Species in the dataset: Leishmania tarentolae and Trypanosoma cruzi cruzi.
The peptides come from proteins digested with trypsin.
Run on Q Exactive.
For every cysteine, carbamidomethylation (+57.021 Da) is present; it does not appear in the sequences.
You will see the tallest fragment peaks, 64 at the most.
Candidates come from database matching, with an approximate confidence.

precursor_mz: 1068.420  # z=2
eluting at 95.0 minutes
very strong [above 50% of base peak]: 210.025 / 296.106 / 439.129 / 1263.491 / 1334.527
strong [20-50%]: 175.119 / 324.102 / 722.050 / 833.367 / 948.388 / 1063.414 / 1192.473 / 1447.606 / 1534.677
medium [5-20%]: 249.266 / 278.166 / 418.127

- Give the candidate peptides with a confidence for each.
  #1 CYDYSLAAEDDEGDEVER (firm)

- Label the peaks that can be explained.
  175.119,y_1
833.367,y_7
948.388,y_8
1063.414,y_9
1192.473,y_10
1263.491,y_11
1334.527,y_12
1447.606,y_13
1534.677,y_14
324.102,b_2
439.129,b_3
296.106,a_2

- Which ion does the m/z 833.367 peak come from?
  m/z 833.367, ion y_7, the last 7 residues (EGDEVER), charge 1+.

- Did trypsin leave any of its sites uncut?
  There are none.

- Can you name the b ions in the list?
  b2 and b3.

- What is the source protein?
  Superoxide dismutase, putative (LtaPh_3027600, A0A640KMR3, Leishmania tarentolae), residues 227 to 244.